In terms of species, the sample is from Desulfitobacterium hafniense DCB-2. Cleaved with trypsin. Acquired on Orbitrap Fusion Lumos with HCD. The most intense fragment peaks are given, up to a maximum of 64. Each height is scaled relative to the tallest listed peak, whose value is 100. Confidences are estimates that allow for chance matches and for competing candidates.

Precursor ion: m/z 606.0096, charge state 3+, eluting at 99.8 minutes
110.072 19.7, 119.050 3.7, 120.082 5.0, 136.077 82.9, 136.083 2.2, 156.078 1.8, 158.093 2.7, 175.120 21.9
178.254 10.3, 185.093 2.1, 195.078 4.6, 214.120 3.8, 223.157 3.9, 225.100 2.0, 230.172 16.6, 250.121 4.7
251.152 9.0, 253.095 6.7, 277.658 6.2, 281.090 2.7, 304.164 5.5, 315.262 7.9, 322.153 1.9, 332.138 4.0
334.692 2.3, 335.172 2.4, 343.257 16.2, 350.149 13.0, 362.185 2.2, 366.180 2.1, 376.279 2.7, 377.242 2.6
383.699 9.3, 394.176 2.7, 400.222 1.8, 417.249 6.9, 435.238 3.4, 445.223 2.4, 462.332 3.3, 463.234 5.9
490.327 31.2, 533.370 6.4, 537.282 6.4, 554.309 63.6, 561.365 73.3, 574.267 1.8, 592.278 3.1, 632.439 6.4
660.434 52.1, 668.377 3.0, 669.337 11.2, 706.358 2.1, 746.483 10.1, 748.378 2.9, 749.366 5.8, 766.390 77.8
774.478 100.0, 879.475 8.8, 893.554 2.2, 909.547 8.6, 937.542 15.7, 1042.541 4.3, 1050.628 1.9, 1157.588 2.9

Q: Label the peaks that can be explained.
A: imm. H 110.07; imm. F 120.08; imm. Y 136.08; y1-17 158.09; y1 175.12; int. VN 214.12; int. HL-28 223.16; int. DH-28 225.10; cleaved tag 230.17; int. HL 251.15; int. DH 253.10; y4^2+ 277.66; y2 304.16; a1 315.26; y5^2+ 335.17; b1 343.26; int. PDH 350.15; int. DHL 366.18; y6^2+ 383.70; y3-17 400.22; y3 417.25; a2 462.33; int. LPDH 463.23; b2 490.33; a3 533.37; y4-17 537.28; y4 554.31; b3 561.37; int. PDHLE 592.28; a4 632.44; b4 660.43; y5 669.34; a5 746.48; y6-18 748.38; y6-17 749.37; y6 766.39; b5 774.48; y7 879.48; a6 909.55; b6 937.54; y8 1042.54; b7 1050.63

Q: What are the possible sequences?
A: (tmt)-IFAVNYLPDHLER
Certainty: secure, 99%